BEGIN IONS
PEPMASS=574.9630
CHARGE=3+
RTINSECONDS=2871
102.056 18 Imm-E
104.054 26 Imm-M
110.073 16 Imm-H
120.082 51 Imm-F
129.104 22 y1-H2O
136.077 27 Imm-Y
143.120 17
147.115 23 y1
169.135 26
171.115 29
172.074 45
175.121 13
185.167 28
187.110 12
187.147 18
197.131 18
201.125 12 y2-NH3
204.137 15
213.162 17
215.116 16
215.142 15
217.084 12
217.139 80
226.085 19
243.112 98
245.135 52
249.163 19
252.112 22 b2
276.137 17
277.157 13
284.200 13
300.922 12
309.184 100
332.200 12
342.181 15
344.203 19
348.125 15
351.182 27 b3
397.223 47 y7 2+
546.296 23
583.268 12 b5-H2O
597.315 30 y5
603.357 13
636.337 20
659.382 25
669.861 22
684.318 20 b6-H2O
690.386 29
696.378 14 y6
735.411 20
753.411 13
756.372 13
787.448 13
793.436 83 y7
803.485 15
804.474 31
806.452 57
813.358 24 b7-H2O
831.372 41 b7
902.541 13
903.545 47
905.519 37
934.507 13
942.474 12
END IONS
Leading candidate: NHVSYTEVPVTFMAK, 99%
Mods: none; Chemical formula: C78H119N19O23S; Precursor mass error: +13.0 ppm; Matched intensity: 30%; Bonds covered: 7 of 14; Residues the ladder does not order: N1-H2, S4-E7, T11-A14
Likely also present: MIVLSGTIGAGK [z=2] - y2 at 204.137, b2 at 245.135, b3 at 344.203, y7 at 603.357, y8 at 690.386, y10 at 902.541

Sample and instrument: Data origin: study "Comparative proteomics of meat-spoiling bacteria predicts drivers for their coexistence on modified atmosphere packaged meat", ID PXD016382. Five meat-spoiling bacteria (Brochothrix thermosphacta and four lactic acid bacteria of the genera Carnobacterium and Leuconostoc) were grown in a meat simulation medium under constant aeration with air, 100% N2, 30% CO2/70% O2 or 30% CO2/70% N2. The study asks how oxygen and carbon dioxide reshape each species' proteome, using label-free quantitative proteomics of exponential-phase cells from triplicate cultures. Sample conditions: material: bacterial cells; medium: meat simulation medium; time: exponential growth phase. For digestion, trypsin was used. Fragmentation by HCD; spectra measured on Q Exactive HF-X.